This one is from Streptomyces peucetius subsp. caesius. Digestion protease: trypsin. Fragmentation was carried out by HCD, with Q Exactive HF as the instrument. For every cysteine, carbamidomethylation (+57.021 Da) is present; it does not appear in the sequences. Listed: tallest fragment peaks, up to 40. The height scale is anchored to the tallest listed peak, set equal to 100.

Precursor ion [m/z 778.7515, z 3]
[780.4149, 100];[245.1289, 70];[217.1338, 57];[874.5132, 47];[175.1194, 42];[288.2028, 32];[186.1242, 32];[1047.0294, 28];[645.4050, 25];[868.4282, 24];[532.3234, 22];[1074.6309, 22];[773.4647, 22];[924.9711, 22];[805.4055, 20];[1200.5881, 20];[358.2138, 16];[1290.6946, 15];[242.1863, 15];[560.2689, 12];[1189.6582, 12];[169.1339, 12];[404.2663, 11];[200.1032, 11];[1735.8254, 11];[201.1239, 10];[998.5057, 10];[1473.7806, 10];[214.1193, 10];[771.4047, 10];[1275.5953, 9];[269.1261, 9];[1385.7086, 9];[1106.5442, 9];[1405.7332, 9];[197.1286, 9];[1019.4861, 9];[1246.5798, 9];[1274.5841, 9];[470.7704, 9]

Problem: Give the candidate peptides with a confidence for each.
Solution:
1) IKPFISDQDTDSITQLQTKR (almost certain)

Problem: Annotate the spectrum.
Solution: y1 175.1194; int IS 201.1239; int PF-CO 217.1338; b2 242.1863; int PF 245.1289; int PFI 358.2138; y3 404.2663; y4 532.3234; int PFISD 560.2689; y5 645.4050; y6 773.4647; y15(2+) 868.4282; y7 874.5132; y16(2+) 924.9711; y17(2+) 998.5057; y18(2+) 1047.0294; y9 1074.6309; y10 1189.6582; y11 1290.6946; y12 1405.7332

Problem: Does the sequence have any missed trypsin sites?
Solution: It contains 1, located after K19.